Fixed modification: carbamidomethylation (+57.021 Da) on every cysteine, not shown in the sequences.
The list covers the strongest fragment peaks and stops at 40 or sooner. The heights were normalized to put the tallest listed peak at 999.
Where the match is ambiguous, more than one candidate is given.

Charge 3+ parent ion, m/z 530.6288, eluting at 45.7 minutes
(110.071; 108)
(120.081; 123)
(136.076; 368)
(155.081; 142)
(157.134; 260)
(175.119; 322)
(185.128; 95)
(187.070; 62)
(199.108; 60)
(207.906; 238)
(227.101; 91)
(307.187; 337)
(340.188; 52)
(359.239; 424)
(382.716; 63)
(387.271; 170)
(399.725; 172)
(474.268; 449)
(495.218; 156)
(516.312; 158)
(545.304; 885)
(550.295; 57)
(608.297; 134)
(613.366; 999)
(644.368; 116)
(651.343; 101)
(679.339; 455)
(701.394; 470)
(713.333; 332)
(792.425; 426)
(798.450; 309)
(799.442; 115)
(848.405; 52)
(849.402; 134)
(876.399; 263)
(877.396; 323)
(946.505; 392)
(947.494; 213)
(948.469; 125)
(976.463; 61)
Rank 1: ALLDHELPGVADAIR
Certainty: 99%
Modified residues: none | Calculated mass: 1588.8573 Da | Mass error: +4.6 ppm | Backbone bonds with an ion: 10 of 14 | Protein match: Molybdenum cofactor biosynthesis protein B (RAM_43735, A0A9R0UDL0) | Residues: 85-99 | Protein's organism: Amycolatopsis mediterranei
Fragment ions:
(110.071; 108) <imm. H>
(120.081; 123) <n/a>
(136.076; 368) <n/a>
(155.081; 142) <int. PG>
(157.134; 260) <a2>
(175.119; 322) <y1>
(185.128; 95) <b2>
(187.070; 62) <int. AD>
(199.108; 60) <n/a>
(207.906; 238) <n/a>
(227.101; 91) <n/a>
(307.187; 337) <n/a>
(340.188; 52) <int. ELP>
(359.239; 424) <y3>
(382.716; 63) <n/a>
(387.271; 170) <n/a>
(399.725; 172) <y8++>
(474.268; 449) <y4>
(495.218; 156) <int. LDHE>
(516.312; 158) <n/a>
(545.304; 885) <y5>
(550.295; 57) <b5>
(608.297; 134) <n/a>
(613.366; 999) <n/a>
(644.368; 116) <y6>
(651.343; 101) <a6>
(679.339; 455) <b6>
(701.394; 470) <y7>
(713.333; 332) <n/a>
(792.425; 426) <b7>
(798.450; 309) <y8>
(799.442; 115) <n/a>
(848.405; 52) <n/a>
(849.402; 134) <n/a>
(876.399; 263) <n/a>
(877.396; 323) <n/a>
(946.505; 392) <b9>
(947.494; 213) <n/a>
(948.469; 125) <n/a>
(976.463; 61) <n/a>
Probable second peptide in the scan: GSRPWEYVPELVR (3+, m/z 529.95): 387.271 = y3, 516.312 = y4, 613.366 = y5, 713.333 = b6, 876.399 = b7

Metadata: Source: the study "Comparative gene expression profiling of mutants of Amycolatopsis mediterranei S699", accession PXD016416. The analysed material came from Amycolatopsis mediterranei S699. Digest: trypsin. Measurements were performed with Q Exactive as the instrument.